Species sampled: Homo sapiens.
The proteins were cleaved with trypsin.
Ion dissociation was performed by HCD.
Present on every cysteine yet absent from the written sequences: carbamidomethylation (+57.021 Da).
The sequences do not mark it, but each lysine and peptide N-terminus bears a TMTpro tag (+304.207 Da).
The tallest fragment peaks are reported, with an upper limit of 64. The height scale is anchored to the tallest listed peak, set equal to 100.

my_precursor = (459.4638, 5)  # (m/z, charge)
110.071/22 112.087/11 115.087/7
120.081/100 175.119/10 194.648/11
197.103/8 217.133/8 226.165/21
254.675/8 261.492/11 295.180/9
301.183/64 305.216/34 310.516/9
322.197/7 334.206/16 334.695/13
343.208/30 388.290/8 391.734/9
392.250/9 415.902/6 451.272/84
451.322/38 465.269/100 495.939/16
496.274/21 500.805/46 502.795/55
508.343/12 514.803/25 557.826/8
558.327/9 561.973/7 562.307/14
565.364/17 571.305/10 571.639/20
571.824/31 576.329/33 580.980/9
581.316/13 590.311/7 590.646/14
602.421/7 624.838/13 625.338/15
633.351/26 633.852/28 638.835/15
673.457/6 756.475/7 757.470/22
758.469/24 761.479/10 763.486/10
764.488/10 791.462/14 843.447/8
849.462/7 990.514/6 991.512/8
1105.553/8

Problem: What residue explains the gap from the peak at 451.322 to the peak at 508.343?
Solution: With a residue mass of 57.021, glycine (G) matches the gap of 57.021.

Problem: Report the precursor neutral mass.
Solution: (m/z − 1.00728) × 5 = 2292.283 Da.

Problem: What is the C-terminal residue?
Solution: K, lysine.

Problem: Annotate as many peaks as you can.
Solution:
mz,ion
451.322,y1 +K
226.165,y1++
508.343,y2 +G
254.675,y2++
565.364,y3 +G
791.462,y5 +PE
502.795,y7++ +GR
576.329,y8++ +F
633.351,y9++ +N
392.250,b1 +S
343.208,b3++ +HR
391.734,b4++ +P
261.492,b4+++
465.269,b5++ +F
310.516,b5+++
514.803,b6++ +V
571.824,b7++ +N
624.838,y9-NH3++
334.206,b3-H2O++
334.695,b3-NH3++
110.071,immonium H
112.087,immonium R-NH3
120.081,immonium F
305.216,tag ion
625.338,y9-NH3++ M+1
633.852,y9++ M+1

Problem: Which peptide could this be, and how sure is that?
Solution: SHRPFVNFGRPEGGK (prob. 99%)

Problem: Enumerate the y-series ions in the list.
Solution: y1, y2, y3, y5, y7, y8 and y9.

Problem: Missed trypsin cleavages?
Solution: Count: 0.